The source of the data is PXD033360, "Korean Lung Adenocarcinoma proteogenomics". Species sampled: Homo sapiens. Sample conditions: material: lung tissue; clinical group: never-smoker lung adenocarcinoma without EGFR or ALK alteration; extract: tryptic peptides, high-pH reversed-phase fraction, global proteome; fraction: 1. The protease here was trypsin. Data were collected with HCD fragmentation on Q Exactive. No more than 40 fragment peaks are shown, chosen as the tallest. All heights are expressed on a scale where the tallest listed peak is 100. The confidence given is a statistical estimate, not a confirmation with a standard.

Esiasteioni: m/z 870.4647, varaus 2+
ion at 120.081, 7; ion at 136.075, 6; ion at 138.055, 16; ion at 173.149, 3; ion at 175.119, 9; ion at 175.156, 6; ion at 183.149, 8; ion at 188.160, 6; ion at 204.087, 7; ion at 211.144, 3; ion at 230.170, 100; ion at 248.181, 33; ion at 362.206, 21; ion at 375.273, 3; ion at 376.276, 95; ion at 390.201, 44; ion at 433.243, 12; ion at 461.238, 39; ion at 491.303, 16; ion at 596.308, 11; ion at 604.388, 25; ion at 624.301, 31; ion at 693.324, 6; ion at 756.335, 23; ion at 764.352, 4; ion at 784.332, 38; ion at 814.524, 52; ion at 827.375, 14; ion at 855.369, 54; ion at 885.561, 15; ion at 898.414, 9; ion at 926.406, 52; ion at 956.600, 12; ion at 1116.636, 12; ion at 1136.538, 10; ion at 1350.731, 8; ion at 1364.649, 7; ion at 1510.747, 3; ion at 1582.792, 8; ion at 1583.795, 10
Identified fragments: 376.276 -> y1 +K[TMT6plex], 491.303 -> y2 +D, 604.388 -> y3 +L, 814.524 -> y5 +PI, 885.561 -> y6 +A, 956.600 -> y7 +A, 1116.636 -> y8 +C[Carbamidomethyl], 1350.731 -> y10 +AY, 390.201 -> b1 +[TMT6plex]-C[Carbamidomethyl], 461.238 -> b2 +A, 624.301 -> b3 +Y, 784.332 -> b4 +C[Carbamidomethyl], 855.369 -> b5 +A, 926.406 -> b6 +A, 1136.538 -> b8 +PI, 1364.649 -> b10 +LD, 362.206 -> a1, 433.243 -> a2, 596.308 -> a3, 756.335 -> a4, 827.375 -> a5, 898.414 -> a6, 183.149 -> internal PI-CO, 211.144 -> internal PI, 136.075 -> Y immonium, 230.170 -> tag ion
Potential peptides:
- [TMT6plex]-C[Carbamidomethyl]AYC[Carbamidomethyl]AAPILDK[TMT6plex] | 0.99
PTMs: a TMT 6/10/11-plex tag on the N-terminus, carbamidomethylation on C1, carbamidomethylation on C4 and a TMT 6/10/11-plex tag on K11
Molecular formula: C71[13C]8H128N16[15N]2O21S2
Calculated mass: 1738.9152 Da
Precursor mass error: -0.2 ppm
Bond coverage: 9 of 10
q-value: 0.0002
Source protein: Leupaxin (LPXN, O60711)
Location: 211-221
Species: Homo sapiens
Residues the ladder does not order: P7-I8